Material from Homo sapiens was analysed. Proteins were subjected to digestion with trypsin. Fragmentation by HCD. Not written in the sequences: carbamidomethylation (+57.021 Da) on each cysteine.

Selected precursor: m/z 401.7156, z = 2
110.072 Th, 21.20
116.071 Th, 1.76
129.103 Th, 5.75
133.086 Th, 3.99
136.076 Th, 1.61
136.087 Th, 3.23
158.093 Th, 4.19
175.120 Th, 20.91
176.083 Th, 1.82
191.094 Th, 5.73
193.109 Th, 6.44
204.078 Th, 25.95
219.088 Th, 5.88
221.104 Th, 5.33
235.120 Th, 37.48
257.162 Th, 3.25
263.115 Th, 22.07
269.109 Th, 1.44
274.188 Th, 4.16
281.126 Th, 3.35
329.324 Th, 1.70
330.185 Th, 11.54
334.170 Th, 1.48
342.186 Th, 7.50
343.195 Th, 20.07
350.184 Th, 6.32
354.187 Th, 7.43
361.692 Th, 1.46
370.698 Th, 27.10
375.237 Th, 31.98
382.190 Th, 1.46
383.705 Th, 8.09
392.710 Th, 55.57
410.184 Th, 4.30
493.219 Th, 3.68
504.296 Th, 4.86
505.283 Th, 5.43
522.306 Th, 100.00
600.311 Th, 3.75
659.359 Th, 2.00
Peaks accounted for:
ion	m/z
y1 +R	175.12
y2 +V	274.19
y3 +T	375.24
y4 +F	522.31
y5 +H	659.36
y5++	330.19
b2 +(+42.01)-TH	281.13
y1-NH3	158.09
y2-NH3	257.16
y4-H2O	504.30
y4-NH3	505.28
b2-H2O	263.12
b3-H2O	410.18
a1	116.07
prec-H2O++	392.71
H immonium	110.07
Best hit: (+42.01)-THFTVR, near certain
PTMs: acetylation on the N-terminus; Precursor error: +4.1 ppm; Cleavages seen: 5 of 5; Stretches of unproven order: none